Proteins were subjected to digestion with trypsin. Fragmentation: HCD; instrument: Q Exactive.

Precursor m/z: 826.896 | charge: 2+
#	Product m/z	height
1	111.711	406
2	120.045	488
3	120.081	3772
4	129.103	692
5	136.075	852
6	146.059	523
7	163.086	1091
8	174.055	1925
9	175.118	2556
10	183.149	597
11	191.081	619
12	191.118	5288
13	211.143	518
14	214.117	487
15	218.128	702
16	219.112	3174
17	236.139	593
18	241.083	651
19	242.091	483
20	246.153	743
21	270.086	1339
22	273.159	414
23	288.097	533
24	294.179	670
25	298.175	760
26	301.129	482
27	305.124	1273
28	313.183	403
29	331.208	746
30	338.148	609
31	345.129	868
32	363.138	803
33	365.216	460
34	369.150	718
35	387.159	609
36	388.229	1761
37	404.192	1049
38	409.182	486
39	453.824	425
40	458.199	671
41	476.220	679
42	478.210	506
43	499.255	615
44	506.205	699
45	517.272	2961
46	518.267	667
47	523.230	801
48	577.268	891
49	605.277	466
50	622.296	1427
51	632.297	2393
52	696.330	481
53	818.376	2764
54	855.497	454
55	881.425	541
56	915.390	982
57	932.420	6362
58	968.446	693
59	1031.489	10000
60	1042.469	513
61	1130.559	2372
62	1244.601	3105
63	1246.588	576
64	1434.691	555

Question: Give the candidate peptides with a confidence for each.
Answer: AFW[Trp->Kynurenin]NVVNWDEAAAR
ID confidence: highly likely, 90%

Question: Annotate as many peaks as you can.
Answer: y9 (1031.489) | y8 (932.420) | a2 (191.118) | F immonium (120.081) | b2 (219.112) | y11 (1244.601) | y5 (517.272) | y7 (818.376) | y1 (175.118) | y6 (632.297) | y10 (1130.559) | y4 (388.229) | b5 (622.296) | internal-W[Trp->Kynurenin]N (305.124) | internal-W[Trp->Kynurenin]NV (404.192) | y8-NH3 (915.390) | b4 (523.230) | y2 (246.153) | b4-NH3 (506.205) | y8-NH3^2 (458.199) | y5-H2O (499.255) | internal-FW[Trp->Kynurenin] (338.148) | y12 (1434.691) | internal-NV (214.117) | b3 (409.182) | internal-NW (301.129) | b5-NH3 (605.277)

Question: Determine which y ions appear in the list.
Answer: y1, y2, y4, y5, y6, y7, y8, y9, y10, y11 and y12.

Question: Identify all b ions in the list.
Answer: b2, b3, b4 and b5.

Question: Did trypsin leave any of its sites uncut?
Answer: No.

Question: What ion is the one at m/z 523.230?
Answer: At m/z 523.230 the ion is b4, which denotes the first 4 residues (AFWN), charge 1+.